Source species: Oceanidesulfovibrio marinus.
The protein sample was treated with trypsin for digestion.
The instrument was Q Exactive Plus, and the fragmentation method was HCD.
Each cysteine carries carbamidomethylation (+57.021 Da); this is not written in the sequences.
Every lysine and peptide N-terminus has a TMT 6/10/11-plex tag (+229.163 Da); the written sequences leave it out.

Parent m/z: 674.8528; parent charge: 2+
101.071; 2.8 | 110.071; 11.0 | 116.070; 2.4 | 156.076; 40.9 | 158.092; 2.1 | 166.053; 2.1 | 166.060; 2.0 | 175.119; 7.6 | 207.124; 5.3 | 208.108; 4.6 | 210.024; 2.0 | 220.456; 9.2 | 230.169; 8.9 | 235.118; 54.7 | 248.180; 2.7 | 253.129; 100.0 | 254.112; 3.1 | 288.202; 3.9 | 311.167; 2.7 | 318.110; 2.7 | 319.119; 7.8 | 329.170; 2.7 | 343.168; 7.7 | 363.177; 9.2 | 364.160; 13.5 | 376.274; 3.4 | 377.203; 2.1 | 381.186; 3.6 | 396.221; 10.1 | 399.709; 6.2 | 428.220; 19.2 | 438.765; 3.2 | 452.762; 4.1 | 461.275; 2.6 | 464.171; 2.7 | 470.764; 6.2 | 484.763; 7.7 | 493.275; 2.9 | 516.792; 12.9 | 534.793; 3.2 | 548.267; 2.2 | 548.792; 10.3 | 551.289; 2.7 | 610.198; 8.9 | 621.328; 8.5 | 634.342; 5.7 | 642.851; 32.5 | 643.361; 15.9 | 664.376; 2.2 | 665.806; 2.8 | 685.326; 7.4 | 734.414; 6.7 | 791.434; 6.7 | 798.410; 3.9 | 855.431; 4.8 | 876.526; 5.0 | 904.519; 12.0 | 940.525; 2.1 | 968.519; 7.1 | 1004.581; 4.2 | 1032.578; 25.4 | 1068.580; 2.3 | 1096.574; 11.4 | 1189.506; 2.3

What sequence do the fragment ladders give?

The uncharged mass of the precursor at m/z 674.8528 (2+) is 1347.691 Da.

y ions, from the C-terminus, starting at water plus a proton (19.018):
y1 156.076: +137.058 = H
y2 253.129: +97.053 = P
y3 381.186: +128.057 = Q
y5 551.289: +170.103 = a gap (could be A + V, or G + L/I, in either order)
y6 664.376: +113.087 = L/I
Whole peptide (MH+) minus the last y ion: 684.32 = an unread stretch

Series: b; read from: N-terminus; start: a proton (1.007):
b1 377.203: +376.196 = M(+15.99) with the terminal +229.16
b3 548.267: +171.064 = a gap (could be G + N, in either order)
b4 685.326: +137.059 = H
b5 798.410: +113.084 = L/I
b6 855.431: +57.021 = G
b7 968.519: +113.088 = L/I
b8 1096.574: +128.055 = Q
Beyond the last b ion, up to the whole peptide (MH+, less water): 234.11 = a gap (could be A + Y, or F + S, or H + P, in either order)

Combined: M[Oxidation](171.064 Da)HLGLQPH. These steps give only the mass of each gap. L is written for L/I.

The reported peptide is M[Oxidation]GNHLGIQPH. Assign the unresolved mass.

Gap 171.064 -> GN (171.064)
Peptide mass: 1347.692 Da (calculated).

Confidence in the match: 99%
Labelled peaks: {"156.076": "y1", "253.129": "y2", "381.186": "y3", "551.289": "y5", "664.376": "y6", "377.203": "b1", "548.267": "b3", "685.326": "b4", "798.410": "b5", "399.709": "b5²⁺", "855.431": "b6", "428.220": "b6²⁺", "968.519": "b7", "484.763": "b7²⁺", "1096.574": "b8", "548.792": "b8²⁺", "235.118": "y2-H2O", "363.177": "y3-H2O", "364.160": "y3-NH3", "621.328": "b4-CH4SO", "734.414": "b5-CH4SO", "791.434": "b6-CH4SO", "904.519": "b7-CH4SO", "1032.578": "b8-CH4SO", "940.525": "a7", "1068.580": "a8", "642.851": "precursor-CH4SO²⁺", "396.221": "internal-GIQP", "101.071": "immonium Q", "110.071": "immonium H", "230.169": "intact tag"}